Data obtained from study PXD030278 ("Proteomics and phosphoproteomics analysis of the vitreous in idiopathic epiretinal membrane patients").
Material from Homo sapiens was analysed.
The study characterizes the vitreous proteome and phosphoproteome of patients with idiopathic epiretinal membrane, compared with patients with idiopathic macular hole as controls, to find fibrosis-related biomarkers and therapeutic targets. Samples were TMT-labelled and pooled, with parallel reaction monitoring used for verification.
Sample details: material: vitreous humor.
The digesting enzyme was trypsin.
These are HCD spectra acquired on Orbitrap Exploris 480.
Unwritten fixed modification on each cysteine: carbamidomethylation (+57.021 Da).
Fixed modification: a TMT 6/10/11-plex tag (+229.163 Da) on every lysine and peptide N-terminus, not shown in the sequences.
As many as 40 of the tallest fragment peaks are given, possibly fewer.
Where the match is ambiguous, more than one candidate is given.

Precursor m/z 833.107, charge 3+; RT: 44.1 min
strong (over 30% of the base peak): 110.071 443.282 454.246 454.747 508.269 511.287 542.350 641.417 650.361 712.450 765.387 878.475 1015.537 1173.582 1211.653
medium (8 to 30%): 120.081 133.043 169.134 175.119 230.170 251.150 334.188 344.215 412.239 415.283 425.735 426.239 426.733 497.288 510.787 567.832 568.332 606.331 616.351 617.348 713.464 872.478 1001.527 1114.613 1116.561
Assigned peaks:
mz,ion
175.119,y1 +R
650.361,y5
765.387,y6 +D
878.475,y7 +L
1015.537,y8 +H
508.269,y8^2
1114.613,y9 +V
1211.653,y10 +P
606.331,y10^2
344.215,b1 +N
443.282,b2 +V
542.350,b3 +V
641.417,b4 +V
712.450,b5 +A
872.478,b6 +C
1001.527,b7 +E
1116.561,b8 +N[Deamidated]
1173.582,b9 +G
415.283,a2
251.150,HL internal
334.188,PVH internal
110.071,imm H
120.081,imm F
133.043,imm C(cam)
230.170,cleaved tag
Likeliest peptide: NVVVACEN[Deamidated]GLPVHLDQSIFR
Chance of being right: 0.98
Other candidates: -
Modifications: deamidation on N8
Elemental formula: C107[13C]4H178N29[15N]O33S
Intensity explained: 68%
Species: Homo sapiens
Measured neutral mass: 2496.299 Da
Residues the ladder does not order: Q16-F19